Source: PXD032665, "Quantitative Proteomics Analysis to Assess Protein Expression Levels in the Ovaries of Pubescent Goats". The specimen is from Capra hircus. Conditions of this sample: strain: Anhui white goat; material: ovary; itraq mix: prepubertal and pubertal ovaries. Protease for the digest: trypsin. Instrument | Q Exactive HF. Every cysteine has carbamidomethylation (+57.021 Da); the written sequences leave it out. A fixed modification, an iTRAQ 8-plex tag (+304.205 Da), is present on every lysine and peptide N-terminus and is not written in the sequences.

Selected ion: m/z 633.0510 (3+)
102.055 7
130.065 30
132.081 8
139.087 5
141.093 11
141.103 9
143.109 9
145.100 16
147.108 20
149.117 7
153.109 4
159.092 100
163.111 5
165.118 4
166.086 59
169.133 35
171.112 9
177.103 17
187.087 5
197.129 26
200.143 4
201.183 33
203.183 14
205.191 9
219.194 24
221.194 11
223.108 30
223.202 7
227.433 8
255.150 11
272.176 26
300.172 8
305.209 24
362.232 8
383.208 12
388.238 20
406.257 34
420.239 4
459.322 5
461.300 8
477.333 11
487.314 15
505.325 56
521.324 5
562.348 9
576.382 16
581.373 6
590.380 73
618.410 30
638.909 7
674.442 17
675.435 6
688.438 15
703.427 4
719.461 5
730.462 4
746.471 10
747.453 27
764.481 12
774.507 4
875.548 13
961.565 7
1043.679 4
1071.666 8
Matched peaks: 166.09 is y1 +F, 223.11 is y2 +G, 406.26 is b1 +T, 505.33 is b2 +V, 618.41 is b3 +I, 747.45 is b4 +E, 590.38 is b5²⁺ +K, 638.91 is b6²⁺ +P, 688.44 is b7²⁺ +V, 487.31 is b2-H2O, 581.37 is b5-H2O²⁺, 477.33 is a2, 719.46 is a4, 169.13 is internal PV-CO, 171.11 is internal LG, 197.13 is internal PV, 272.18 is internal WL-CO, 300.17 is internal WL, 383.21 is internal PVW, 562.35 is internal EK, 675.44 is internal IEK, 102.06 is Imm-E, 159.09 is Imm-W, 305.21 is cleaved tag
Likeliest peptide: TVIEKPVWLGF (confidence 99%)
Mods: only the fixed ones | Formula: C78[13C]14H145N19[15N]2O21 | Bond coverage: 9 of 10 | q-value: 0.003 | Measured neutral mass: 1896.131 Da | Peptide ends: one end was not made by the enzyme